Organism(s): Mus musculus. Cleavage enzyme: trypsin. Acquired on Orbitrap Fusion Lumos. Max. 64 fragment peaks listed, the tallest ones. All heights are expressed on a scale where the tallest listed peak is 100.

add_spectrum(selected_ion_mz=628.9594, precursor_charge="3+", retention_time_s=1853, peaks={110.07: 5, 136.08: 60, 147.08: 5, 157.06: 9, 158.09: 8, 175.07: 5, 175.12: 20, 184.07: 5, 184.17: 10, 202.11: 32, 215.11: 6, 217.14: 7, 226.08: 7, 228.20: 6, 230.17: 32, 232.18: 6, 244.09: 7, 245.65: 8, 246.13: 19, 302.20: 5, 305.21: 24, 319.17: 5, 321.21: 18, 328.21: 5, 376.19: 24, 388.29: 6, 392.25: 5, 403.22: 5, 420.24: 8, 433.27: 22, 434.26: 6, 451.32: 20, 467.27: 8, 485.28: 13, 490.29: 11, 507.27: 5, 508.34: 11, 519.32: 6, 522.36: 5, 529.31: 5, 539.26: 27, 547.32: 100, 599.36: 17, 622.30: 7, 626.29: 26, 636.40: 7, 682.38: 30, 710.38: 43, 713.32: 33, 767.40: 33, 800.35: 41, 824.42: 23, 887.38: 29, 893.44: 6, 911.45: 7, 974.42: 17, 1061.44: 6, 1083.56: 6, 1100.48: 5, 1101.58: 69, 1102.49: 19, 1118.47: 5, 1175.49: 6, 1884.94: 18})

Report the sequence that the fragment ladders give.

Precursor: m/z 628.9594; charge: 3+; neutral mass: 1883.856 Da.

y series, read from the C-terminus, starting from water plus a proton (19.018):
y1 175.12: +156.10 = R
y3 319.17: +144.05 = tentatively G + S, order unknown
y4 376.19: +57.02 = G
y5 539.26: +163.07 = Y
y6 626.29: +87.03 = S
y7 713.32: +87.03 = S
y8 800.35: +87.03 = S
y9 887.38: +87.03 = S
y10 974.42: +87.04 = S
y11 1061.44: +87.02 = S
y12 1118.47: +57.03 = G
y13 1175.49: +57.02 = G
Gap from the last y ion to MH+: 709.37 = an unassigned stretch

Stepping through the b ions from the N-terminus, beginning from a proton (1.007):
b1 433.27: +432.26 = Q with the terminal +304.21
b2 490.29: +57.02 = G
b3 547.32: +57.03 = G
b4 710.38: +163.06 = Y
b5 767.40: +57.02 = G
b6 824.42: +57.02 = G
b7 911.45: +87.03 = S

These singly charged ions give only part of the sequence: [TMTpro]-QGGYGGSSSSSSYG<144.05>R.

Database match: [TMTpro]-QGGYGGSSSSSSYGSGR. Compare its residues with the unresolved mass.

Gap 144.05 -> SG (144.053)
Calculated mass 1883.857 Da; observed 1883.856 Da.

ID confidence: 0.99
Fragment assignments: 547.32 [b3], 136.08 [Y immonium], 710.38 [b4], 800.35 [y8], 767.40 [b5], 713.32 [y7], 682.38 [a4], 887.38 [y9], 539.26 [y5], 626.29 [y6], 305.21 [whole tag], 376.19 [y4], 824.42 [b6], 433.27 [b1], 175.12 [y1], 974.42 [y10], 490.29 [b2], 157.06 [int(SS-H2O)], 158.09 [y1-NH3], 911.45 [b7], 893.44 [b7-H2O], 519.32 [a3], 215.11 [y2-NH3], 1175.49 [y13], 1061.44 [y11], 1118.47 [y12], 147.08 [int(SS-CO)], 175.07 [int(SS)], 319.17 [y3], 529.31 [b3-H2O]